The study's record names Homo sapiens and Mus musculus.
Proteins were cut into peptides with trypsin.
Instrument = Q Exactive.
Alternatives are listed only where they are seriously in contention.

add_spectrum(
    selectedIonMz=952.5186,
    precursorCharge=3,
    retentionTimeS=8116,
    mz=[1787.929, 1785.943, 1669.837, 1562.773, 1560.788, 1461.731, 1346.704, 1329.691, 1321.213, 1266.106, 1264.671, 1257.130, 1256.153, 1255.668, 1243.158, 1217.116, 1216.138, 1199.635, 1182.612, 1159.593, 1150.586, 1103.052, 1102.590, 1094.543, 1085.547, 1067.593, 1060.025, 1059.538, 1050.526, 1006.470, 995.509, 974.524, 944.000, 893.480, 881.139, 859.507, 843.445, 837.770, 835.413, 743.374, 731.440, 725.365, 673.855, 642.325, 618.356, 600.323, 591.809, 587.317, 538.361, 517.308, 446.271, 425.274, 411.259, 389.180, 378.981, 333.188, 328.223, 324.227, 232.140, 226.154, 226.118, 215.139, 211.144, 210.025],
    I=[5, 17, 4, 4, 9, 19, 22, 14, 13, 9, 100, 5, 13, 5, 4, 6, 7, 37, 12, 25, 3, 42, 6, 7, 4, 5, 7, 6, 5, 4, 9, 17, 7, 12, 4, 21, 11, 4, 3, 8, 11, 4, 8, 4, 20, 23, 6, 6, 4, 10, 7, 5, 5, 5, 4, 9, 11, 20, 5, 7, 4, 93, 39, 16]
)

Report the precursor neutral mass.
(m/z − 1.00728) × 3 = 2854.534 Da.

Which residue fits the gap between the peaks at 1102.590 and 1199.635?
gap=97.045; residue=proline (P); residue mass=97.053

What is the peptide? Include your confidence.
TIIPLISQCTPKVDFPQDQLTALTGR
Confidence in the match: almost certain

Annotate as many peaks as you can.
{"y2": 232.140, "y3": 333.188, "y4": 446.271, "y5": 517.308, "y6": 618.356, "y7": 731.440, "y8": 859.507, "y9": 974.524, "y10": 1102.590, "y11": 1199.635, "y11^2": 600.323, "y12": 1346.704, "y12^2": 673.855, "y13": 1461.731, "y14": 1560.788, "y16": 1785.943, "y16^2": 893.480, "y17^2": 944.000, "y18^2": 995.509, "y19^2": 1059.538, "y20^2": 1103.052, "y21^2": 1159.593, "y22^2": 1216.138, "y23^2": 1264.671, "y23^3": 843.445, "y24^2": 1321.213, "y24^3": 881.139, "b2": 215.139, "b3": 328.223, "b4": 425.274, "b5": 538.361, "y11-NH3": 1182.612, "y11-NH3^2": 591.809, "y19-H2O^2": 1050.526, "y20-NH3^2": 1094.543, "y21-H2O^2": 1150.586, "y23-NH3^2": 1256.153, "IP internal": 211.144, "PQ internal": 226.118, "PK internal": 226.154, "IIP internal": 324.227, "PLIS internal": 411.259, "PKVDF internal": 587.317, "PLISQC internal": 642.325}